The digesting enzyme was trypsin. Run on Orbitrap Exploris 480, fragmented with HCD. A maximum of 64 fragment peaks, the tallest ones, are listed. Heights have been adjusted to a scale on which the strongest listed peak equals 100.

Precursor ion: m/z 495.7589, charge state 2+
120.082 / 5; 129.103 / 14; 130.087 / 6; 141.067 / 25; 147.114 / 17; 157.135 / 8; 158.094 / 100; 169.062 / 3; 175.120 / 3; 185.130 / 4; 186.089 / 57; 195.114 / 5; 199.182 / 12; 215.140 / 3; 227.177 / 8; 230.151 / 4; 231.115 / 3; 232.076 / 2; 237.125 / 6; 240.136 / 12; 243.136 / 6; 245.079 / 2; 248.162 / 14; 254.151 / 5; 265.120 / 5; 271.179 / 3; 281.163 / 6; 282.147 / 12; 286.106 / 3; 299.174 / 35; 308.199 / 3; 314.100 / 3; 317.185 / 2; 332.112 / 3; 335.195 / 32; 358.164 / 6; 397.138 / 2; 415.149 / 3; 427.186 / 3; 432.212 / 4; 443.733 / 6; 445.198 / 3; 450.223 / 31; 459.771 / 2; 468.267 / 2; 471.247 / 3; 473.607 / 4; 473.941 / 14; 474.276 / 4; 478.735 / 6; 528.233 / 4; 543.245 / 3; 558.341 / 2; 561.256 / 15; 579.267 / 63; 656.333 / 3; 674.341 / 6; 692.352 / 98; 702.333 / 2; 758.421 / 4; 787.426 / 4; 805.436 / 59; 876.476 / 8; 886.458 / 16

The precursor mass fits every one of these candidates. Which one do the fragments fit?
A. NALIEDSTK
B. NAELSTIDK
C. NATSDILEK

Chosen: A (NALIEDSTK). b and y ion matches: 11 for A, 4 for B and 4 for C.

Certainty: 99%
Annotated peaks:
147.11 → y1
248.16 → y2
335.20 → y3
450.22 → y4
579.27 → y5
692.35 → y6
805.44 → y7
876.48 → y8
186.09 → b2
299.17 → b3
656.33 → b6
129.10 → y1-H2O
130.09 → y1-NH3
230.15 → y2-H2O
317.19 → y3-H2O
432.21 → y4-H2O
561.26 → y5-H2O
674.34 → y6-H2O
787.43 → y7-H2O
169.06 → b2-NH3
281.16 → b3-H2O
282.15 → b3-NH3
158.09 → a2
271.18 → a3
157.14 → int(AL-CO)
185.13 → int(AL)
199.18 → int(LI-CO)
215.14 → int(IE-CO)
227.18 → int(LI)
243.14 → int(IE)
245.08 → int(ED)
314.10 → int(EDS-H2O)
332.11 → int(EDS)
358.16 → int(IED)
445.20 → int(IEDS)
471.25 → int(LIED)